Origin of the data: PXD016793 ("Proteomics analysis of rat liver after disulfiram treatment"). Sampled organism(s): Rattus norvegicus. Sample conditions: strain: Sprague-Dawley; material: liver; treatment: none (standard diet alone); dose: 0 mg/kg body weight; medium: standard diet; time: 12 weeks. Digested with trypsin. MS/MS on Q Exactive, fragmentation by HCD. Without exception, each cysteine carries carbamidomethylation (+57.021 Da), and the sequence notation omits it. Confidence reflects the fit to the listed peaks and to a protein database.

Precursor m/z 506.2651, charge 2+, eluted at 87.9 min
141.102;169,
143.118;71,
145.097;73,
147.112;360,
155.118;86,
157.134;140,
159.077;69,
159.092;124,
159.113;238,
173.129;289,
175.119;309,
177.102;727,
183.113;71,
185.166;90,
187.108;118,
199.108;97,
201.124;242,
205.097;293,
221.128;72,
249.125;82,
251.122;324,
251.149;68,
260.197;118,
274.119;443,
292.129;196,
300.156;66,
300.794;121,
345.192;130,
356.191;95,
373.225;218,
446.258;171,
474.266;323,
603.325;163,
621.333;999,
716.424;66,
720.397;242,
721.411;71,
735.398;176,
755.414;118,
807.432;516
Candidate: GFSVFTPTR
Conf.: very high, 99%
Alternative assignments: nothing close
Mods: none | Elemental formula: C47H70N12O13 | Calculated monoisotopic mass: 1010.5185 Da | Error: -2.8 ppm | Cleavages seen: 5 of 8 | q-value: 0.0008 | Observed mass: 1010.516 Da | Order not shown by the fragments: G1-F2, T6-T8
Fragment annotation:
141.102;169 (unknown),
143.118;71 (unknown),
145.097;73 (unknown),
147.112;360 (unknown),
155.118;86 (unknown),
157.134;140 (unknown),
159.077;69 (unknown),
159.092;124 (unknown),
159.113;238 (int(SV-CO)),
173.129;289 (unknown),
175.119;309 (y1),
177.102;727 (a2),
183.113;71 (unknown),
185.166;90 (unknown),
187.108;118 (int(SV)),
199.108;97 (int(TP)),
201.124;242 (unknown),
205.097;293 (b2),
221.128;72 (int(FT-CO)),
249.125;82 (int(FT)),
251.122;324 (unknown),
251.149;68 (unknown),
260.197;118 (unknown),
274.119;443 (b3-H2O),
292.129;196 (b3),
300.156;66 (int(TPT)),
300.794;121 (unknown),
345.192;130 (unknown),
356.191;95 (y3-NH3),
373.225;218 (unknown),
446.258;171 (unknown),
474.266;323 (y4),
603.325;163 (y5-H2O),
621.333;999 (y5),
716.424;66 (unknown),
720.397;242 (y6),
721.411;71 (unknown),
735.398;176 (unknown),
755.414;118 (unknown),
807.432;516 (y7)